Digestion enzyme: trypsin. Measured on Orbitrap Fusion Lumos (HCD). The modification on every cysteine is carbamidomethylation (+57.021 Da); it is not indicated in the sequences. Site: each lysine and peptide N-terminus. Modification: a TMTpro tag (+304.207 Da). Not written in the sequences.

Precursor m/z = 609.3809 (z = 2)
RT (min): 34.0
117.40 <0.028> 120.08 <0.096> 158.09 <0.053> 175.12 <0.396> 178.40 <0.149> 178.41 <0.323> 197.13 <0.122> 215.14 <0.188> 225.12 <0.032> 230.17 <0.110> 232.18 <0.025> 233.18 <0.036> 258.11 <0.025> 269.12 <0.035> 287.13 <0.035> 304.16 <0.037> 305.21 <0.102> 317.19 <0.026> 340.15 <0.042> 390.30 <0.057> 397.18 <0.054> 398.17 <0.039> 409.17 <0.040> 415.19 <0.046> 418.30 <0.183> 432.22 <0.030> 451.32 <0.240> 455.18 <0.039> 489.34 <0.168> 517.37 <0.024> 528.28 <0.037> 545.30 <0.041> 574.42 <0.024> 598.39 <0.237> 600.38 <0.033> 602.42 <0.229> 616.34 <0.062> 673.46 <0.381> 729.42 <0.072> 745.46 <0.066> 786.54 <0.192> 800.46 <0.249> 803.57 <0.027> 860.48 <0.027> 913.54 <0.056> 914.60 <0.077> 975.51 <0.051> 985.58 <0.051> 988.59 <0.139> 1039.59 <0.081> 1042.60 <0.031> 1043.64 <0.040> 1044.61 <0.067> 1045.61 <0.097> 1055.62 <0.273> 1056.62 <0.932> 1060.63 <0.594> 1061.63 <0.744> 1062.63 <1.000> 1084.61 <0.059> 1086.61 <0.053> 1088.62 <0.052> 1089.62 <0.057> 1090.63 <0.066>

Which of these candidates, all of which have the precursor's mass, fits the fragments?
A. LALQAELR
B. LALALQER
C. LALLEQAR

B; LALALQER. b and y ions that find a matching peak: 8 for A, 14 for B and 8 for C.

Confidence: 0.99
Peak assignments: y1-NH3 = 158.09 | y1 = 175.12 | y2-NH3 = 287.13 | y2 = 304.16 | intact tag = 305.21 | a1 = 390.30 | y3-NH3 = 415.19 | b1 = 418.30 | y3 = 432.22 | b2 = 489.34 | y4-NH3 = 528.28 | y4 = 545.30 | a3 = 574.42 | prec-H2O(2+) = 600.38 | b3 = 602.42 | y5 = 616.34 | b4 = 673.46 | y6 = 729.42 | b5 = 786.54 | y7 = 800.46 | b6 = 914.60 | b7 = 1043.64